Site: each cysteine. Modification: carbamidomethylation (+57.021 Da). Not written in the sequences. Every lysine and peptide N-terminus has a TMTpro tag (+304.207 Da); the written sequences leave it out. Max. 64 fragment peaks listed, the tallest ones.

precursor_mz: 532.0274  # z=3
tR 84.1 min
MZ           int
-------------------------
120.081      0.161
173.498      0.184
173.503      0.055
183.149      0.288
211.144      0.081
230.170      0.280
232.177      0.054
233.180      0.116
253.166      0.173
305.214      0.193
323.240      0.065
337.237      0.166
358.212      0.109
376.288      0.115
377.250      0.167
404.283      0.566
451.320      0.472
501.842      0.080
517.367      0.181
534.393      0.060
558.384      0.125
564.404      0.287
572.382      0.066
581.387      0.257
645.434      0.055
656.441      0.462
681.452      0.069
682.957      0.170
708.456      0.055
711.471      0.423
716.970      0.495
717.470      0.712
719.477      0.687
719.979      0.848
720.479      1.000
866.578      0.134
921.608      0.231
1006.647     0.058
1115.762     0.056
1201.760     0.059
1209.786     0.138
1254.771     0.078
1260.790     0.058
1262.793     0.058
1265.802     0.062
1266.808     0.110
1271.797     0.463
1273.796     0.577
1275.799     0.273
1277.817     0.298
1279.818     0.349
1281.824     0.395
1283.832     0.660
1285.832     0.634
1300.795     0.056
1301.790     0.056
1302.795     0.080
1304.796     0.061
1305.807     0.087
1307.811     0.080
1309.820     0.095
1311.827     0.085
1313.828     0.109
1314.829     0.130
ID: VIRPLFLK, probability 0.75; else VIRPIFLK, probability 0.20
Mass alone cannot separate the I and L versions.
Peak identities for the leading candidate:
404.28,b1
451.32,y1
656.44,b3-NH3
711.47,y3
564.40,y2
921.61,y5
305.21,cleaved tag
517.37,b2
377.25,b4-NH3++
337.24,b3++
120.08,immonium F
866.58,b5-NH3
376.29,a1
358.21,int. PLF
572.38,b7++

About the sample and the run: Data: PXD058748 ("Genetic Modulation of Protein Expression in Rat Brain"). Species of origin: Rattus norvegicus. Sample details: material: whole brain. Digestion was done with trypsin. MS/MS on Orbitrap Fusion, fragmentation by HCD.